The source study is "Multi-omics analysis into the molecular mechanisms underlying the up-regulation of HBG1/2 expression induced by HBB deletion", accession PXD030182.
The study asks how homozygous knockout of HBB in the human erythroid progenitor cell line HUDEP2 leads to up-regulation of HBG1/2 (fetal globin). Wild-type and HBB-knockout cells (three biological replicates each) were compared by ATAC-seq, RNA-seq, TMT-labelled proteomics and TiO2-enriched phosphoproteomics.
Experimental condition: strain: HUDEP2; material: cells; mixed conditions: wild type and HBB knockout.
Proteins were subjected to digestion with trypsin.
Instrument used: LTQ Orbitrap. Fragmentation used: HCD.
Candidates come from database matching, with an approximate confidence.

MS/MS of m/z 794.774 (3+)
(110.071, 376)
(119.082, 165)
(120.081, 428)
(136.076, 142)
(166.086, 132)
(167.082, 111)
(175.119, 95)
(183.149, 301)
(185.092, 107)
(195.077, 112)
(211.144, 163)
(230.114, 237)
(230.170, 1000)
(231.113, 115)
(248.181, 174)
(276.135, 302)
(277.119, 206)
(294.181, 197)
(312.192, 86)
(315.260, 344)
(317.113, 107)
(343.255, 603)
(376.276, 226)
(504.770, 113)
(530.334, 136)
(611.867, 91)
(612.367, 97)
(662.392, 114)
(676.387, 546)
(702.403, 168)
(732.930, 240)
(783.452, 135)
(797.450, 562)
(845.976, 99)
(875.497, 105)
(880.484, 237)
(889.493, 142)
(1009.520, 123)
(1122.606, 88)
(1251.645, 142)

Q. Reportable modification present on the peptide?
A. Yes - a TMT 6/10/11-plex tag on the N-terminus and a TMT 6/10/11-plex tag on K5.

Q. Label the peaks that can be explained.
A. 166.086 y1 +F; 343.255 b1 +[+229.1629]-L; 702.403 b4 +PFD; 530.334 b5(2+) +K[+229.1629]; 611.867 b6(2+) +Y; 676.387 b7(2+) +E; 732.930 b8(2+) +L; 797.450 b9(2+) +E; 845.976 b10(2+) +P; 889.493 b11(2+) +S; 276.135 y2-H2O; 277.119 y2-NH3; 880.484 b11-H2O(2+); 315.260 a1; 167.082 internal-PS-H2O; 183.149 internal-PL-CO; 185.092 internal-PS; 211.144 internal-PL; 230.114 internal-TQ; 294.181 internal-PLT-H2O; 312.192 internal-PLT; 1009.520 internal-PFDK[+229.1629]YE; 120.081 imm. F; 136.076 imm. Y; 230.170 whole tag; 612.367 b6(2+) 13C

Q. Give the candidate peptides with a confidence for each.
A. [+229.1629]-LPFDK[+229.1629]YELEPSPLTQF
Conf.: firm

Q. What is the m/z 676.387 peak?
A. For m/z 676.387, the assignment is b7(2+): the first 7 residues (LPFDKYE), charge 2+.

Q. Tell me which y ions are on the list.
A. y1.